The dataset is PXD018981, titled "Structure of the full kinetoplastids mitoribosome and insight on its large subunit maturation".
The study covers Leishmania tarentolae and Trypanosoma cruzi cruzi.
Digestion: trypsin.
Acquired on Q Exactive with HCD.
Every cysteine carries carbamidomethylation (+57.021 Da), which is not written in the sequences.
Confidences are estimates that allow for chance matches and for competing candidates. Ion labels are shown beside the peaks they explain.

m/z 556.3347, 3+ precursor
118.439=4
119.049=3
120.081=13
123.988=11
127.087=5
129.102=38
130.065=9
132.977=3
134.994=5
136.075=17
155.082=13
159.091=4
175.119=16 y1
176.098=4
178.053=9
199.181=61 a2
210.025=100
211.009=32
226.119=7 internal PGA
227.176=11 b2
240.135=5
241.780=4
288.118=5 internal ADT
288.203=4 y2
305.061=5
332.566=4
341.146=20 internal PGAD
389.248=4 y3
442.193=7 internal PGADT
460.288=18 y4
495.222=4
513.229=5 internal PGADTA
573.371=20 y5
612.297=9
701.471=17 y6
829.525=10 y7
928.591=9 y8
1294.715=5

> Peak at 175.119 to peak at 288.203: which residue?
The match is leucine or isoleucine (L/I): gap 113.084, residue mass 113.084.

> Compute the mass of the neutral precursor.
With 1.00728 as the proton mass, (m/z − 1.00728) × 3 = 1665.982 Da.

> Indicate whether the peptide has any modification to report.
No, none.

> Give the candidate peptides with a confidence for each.
LIPGADTAVQKLATLR
Assignment confidence: 99%
Not ruled out: nothing close

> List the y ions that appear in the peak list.
y1, y2, y3, y4, y5, y6, y7 and y8.